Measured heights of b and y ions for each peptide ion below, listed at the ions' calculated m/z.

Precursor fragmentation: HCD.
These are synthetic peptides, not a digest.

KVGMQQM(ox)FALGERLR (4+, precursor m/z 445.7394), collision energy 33
	<175.119, 24> y1
	<222.656, 5> y3++
	<228.171, 5> b2
	<272.649, 5> b5++
	<285.192, 3> b3
	<288.203, 6> y2
	<315.688, 10> y5++
	<336.679, 3> b6++
	<372.230, 32> y6++
	<407.748, 59> y7++
	<410.196, 2> b7++
	<416.233, 13> b4
	<444.304, 3> y3
	<481.283, 100> y8++
	<544.291, 13> b5
	<554.800, 21> y9++
	<573.347, 1> y4
	<618.830, 5> y10++
	<630.368, 3> y5
	<672.350, 7> b6
	<682.859, 2> y11++
	<743.452, 2> y6

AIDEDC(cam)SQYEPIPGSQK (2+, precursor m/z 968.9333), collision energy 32
	<185.128, 4> b2
	<275.171, 2> y2
	<300.155, 5> b3
	<362.203, 3> y3
	<419.225, 4> y4
	<429.198, 2> b4
	<516.278, 100> y5
	<544.225, 3> b5
	<629.362, 2> y6
	<704.256, 2> b6
	<726.414, 23> y7
	<791.288, 1> b7
	<855.457, 6> y8
	<919.346, 3> b8
	<1018.520, 8> y9
	<1082.410, 3> b9
	<1146.579, 2> y10
	<1211.452, 2> b10
	<1233.611, 6> y11
	<1393.642, 3> y12
	<1508.669, 2> y13

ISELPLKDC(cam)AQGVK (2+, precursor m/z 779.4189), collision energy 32
	<147.113, 20> y1
	<201.123, 13> b2
	<303.203, 7> y3
	<330.166, 31> b3
	<443.250, 4> b4
	<558.298, 48> y10++
	<614.840, 15> y11++
	<662.329, 7> y6
	<679.361, 6> y12++
	<722.877, 15> y13++
	<777.356, 19> y7
	<905.451, 17> y8
	<1018.535, 15> y9
	<1115.588, 100> y10

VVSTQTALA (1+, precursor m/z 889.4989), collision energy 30
	<199.144, 100> b2
	<203.139, 25> y2
	<286.176, 99> b3
	<387.224, 22> b4
	<503.282, 29> y5
	<515.282, 76> b5
	<616.330, 62> b6
	<687.367, 71> b7
	<800.451, 26> b8

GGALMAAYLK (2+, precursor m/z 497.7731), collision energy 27
	<115.050, 3> b2
	<147.113, 6> y1
	<186.087, 34> b3
	<260.197, 8> y2
	<299.171, 14> b4
	<348.691, 2> y6++
	<405.233, 6> y7++
	<423.260, 8> y3
	<430.212, 3> b5
	<494.297, 13> y4
	<501.249, 1> b6
	<565.334, 54> y5
	<696.375, 100> y6
	<809.459, 26> y7
	<880.496, 4> y8

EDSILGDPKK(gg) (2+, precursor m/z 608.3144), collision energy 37
	<245.077, 10> b2
	<261.156, 18> y1
	<332.109, 15> b3
	<389.251, 12> y2
	<445.193, 2> b4
	<486.303, 100> y3
	<601.330, 3> y4
	<658.352, 10> y5
	<771.436, 15> y6
	<884.520, 1> y7
	<971.552, 1> y8

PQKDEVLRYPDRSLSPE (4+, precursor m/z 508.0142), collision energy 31
	<148.060, 3> y1
	<226.119, 6> b2
	<245.113, 19> y2
	<528.943, 2> b13+++
	<566.637, 9> b14+++
	<595.648, 100> b15+++
	<666.849, 3> y11++
	<716.383, 4> y12++
	<780.904, 5> y13++

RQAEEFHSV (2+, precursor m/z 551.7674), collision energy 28
	<205.118, 12> y2
	<285.167, 1> b2
	<342.177, 15> y3
	<356.204, 1> b3
	<449.712, 93> b7++
	<485.247, 7> b4
	<489.246, 8> y4
	<493.228, 68> b8++
	<614.289, 33> b5
	<618.288, 1> y5
	<761.358, 100> b6
	<898.417, 17> b7
	<946.427, 2> y8

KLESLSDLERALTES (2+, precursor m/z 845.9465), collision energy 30
	<235.092, 4> y2
	<242.186, 35> b2
	<336.140, 18> y3
	<371.229, 35> b3
	<449.224, 3> y4
	<458.261, 14> b4
	<520.261, 3> y5
	<571.345, 34> b5
	<586.320, 6> b10++
	<621.838, 18> b11++
	<658.377, 11> b6
	<676.362, 25> y6
	<678.380, 50> b12++
	<728.904, 55> b13++
	<773.404, 30> b7
	<781.899, 1> y14++
	<793.425, 100> b14++
	<805.405, 20> y7
	<886.488, 9> b8
	<918.489, 43> y8
	<1015.531, 14> b9
	<1033.516, 28> y9
	<1120.548, 86> y10
	<1171.632, 6> b10
	<1233.632, 26> y11
	<1242.669, 5> b11
	<1320.664, 46> y12
	<1355.753, 8> b12
	<1449.707, 39> y13
	<1562.791, 12> y14

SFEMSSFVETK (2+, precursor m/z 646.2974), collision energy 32
	<147.113, 7> y1
	<235.108, 100> b2
	<248.160, 28> y2
	<364.150, 52> b3
	<377.203, 27> y3
	<399.206, 1> y7++
	<476.271, 23> y4
	<495.191, 2> b4
	<582.223, 4> b5
	<623.340, 17> y5
	<710.372, 31> y6
	<797.404, 86> y7
	<928.444, 87> y8
	<1057.487, 95> y9

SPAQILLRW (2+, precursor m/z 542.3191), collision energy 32
	<185.092, 45> b2
	<205.097, 20> y1
	<256.129, 22> b3
	<361.198, 18> y2
	<384.188, 27> b4
	<474.282, 31> y3
	<497.272, 11> b5
	<498.803, 29> y8++
	<587.366, 79> y4
	<700.450, 87> y5
	<828.509, 83> y6
	<899.546, 100> y7

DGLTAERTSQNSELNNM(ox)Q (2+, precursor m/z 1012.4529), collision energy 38
	<147.076, 25> y1
	<173.056, 7> b2
	<286.140, 24> b3
	<294.112, 100> y2
	<387.187, 24> b4
	<408.155, 20> y3
	<458.225, 9> b5
	<522.198, 7> y4
	<587.267, 12> b6
	<630.794, 5> b12++
	<635.282, 3> y5
	<743.368, 26> b7
	<844.416, 10> b8
	<931.448, 15> b9
	<1059.506, 26> b10
	<1173.549, 22> b11
	<1260.582, 9> b12
	<1389.624, 33> b13
	<1502.708, 3> b14
	<1616.751, 2> b15